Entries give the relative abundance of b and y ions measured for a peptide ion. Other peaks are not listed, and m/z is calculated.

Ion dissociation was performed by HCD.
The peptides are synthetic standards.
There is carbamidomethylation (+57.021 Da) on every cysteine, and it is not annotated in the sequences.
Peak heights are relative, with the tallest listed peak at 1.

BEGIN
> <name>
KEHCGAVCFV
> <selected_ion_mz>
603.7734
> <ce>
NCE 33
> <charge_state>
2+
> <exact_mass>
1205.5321
118.086(0.36) y1
258.145(0.06) b2
265.155(1.00) y2
306.632(0.03) b5^2
342.150(0.24) b6^2
391.684(0.42) b7^2
395.204(0.20) b3
425.185(0.30) y3
471.700(0.93) b8^2
524.254(0.03) y4
545.234(0.24) b9^2
555.234(0.11) b4
612.256(0.05) b5
683.293(0.36) b6
782.361(0.76) b7
942.392(0.48) b8
949.402(0.03) y8
1089.460(0.08) b9
END

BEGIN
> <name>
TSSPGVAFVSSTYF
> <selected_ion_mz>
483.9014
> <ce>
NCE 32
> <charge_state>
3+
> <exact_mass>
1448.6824
189.087(1.00) b2
END

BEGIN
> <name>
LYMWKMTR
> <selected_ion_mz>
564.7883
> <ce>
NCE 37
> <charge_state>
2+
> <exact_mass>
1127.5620
175.119(0.19) y1
268.155(0.01) y4^2
276.167(0.07) y2
277.155(0.42) b2
361.194(0.10) y5^2
361.688(0.03) b5^2
407.207(0.32) y3
426.715(0.16) y6^2
427.209(0.04) b6^2
508.246(0.16) y7^2
535.302(0.63) y4
721.381(0.97) y5
852.422(1.00) y6
853.410(0.39) b6
1015.485(0.22) y7
END

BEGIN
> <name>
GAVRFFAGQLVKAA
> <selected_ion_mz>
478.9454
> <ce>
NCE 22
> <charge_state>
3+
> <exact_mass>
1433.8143
129.066(0.12) b2
161.092(0.14) y2
251.173(0.18) y5^2
289.187(0.37) y3
315.203(0.15) y6^2
339.690(0.11) b6^2
343.713(0.12) y7^2
375.208(0.30) b7^2
384.235(0.09) b4
388.255(0.68) y4
403.719(0.17) b8^2
467.748(0.39) b9^2
501.340(1.00) y5
524.290(0.16) b10^2
531.304(0.08) b5
604.351(0.14) y11^2
629.398(0.12) y6
653.885(0.24) y12^2
673.391(0.18) b13^2
678.372(0.49) b6
686.420(0.32) y7
749.409(0.66) b7
757.457(0.14) y8
806.431(0.37) b8
934.489(0.34) b9
1047.573(0.07) b10
END

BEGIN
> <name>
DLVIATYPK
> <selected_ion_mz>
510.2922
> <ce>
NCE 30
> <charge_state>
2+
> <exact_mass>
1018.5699
147.113(0.37) y1
229.118(1.00) b2
244.166(0.54) y2
328.187(0.34) b3
396.237(0.04) y7^2
407.229(0.11) y3
508.277(0.12) y4
579.314(0.56) y5
692.398(0.95) y6
791.466(0.55) y7
END